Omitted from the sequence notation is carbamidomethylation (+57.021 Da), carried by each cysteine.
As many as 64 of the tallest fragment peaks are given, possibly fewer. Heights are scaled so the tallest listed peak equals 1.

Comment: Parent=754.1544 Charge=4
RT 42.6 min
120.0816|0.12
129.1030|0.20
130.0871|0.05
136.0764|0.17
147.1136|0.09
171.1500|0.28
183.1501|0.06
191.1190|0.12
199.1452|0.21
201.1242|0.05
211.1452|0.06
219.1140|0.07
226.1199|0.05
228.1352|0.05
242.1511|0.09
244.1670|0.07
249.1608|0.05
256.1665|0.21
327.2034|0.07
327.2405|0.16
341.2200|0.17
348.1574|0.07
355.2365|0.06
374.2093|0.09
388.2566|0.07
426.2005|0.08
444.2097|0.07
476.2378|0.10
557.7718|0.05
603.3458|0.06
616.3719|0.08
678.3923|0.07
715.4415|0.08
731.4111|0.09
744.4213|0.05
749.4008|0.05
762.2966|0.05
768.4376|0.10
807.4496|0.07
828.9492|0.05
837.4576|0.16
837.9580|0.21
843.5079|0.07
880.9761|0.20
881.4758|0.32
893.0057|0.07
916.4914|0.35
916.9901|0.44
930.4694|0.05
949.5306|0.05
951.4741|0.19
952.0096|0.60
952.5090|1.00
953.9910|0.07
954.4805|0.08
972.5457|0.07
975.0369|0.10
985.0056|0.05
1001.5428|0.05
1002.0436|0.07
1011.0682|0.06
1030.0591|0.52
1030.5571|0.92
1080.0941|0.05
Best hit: (+43.01)-KGWGVSVVVGVAASGEEIATRPFQLVTGR - 0.85
PTMs: carbamylation on the N-terminus
Calculated mass: 3012.6145 Da
Share of listed intensity explained: 60%
Backbone bonds with an ion: 7 of 28
From protein: Alcohol dehydrogenase class-3 (ADH5, P11766)
Position in protein: 284-312
Observed mass: 3012.588 Da
Fragment ions: 120.0816 (imm. F); 228.1352 (int GVA); 242.1511 (int VAA); 256.1665 (int VVG); 327.2034 (int VGVA); 341.2200 (int QLV); 355.2365 (int VVVG); 744.4213 (y13(2+)); 828.9492 (y15-NH3(2+)); 837.4576 (y15(2+)); 837.9580 (y15(2+)+i); 880.9761 (y16(2+)); 881.4758 (y16(2+)+i); 916.4914 (y17(2+)); 916.9901 (y17(2+)+i); 952.0096 (y18(2+)); 952.5090 (y18(2+)+i); 1001.5428 (y19(2+)); 1002.0436 (y19(2+)+i); 1030.0591 (y20(2+)); 1030.5571 (y20(2+)+i)

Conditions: Species of origin: Homo sapiens. Note that fragmentation was by HCD.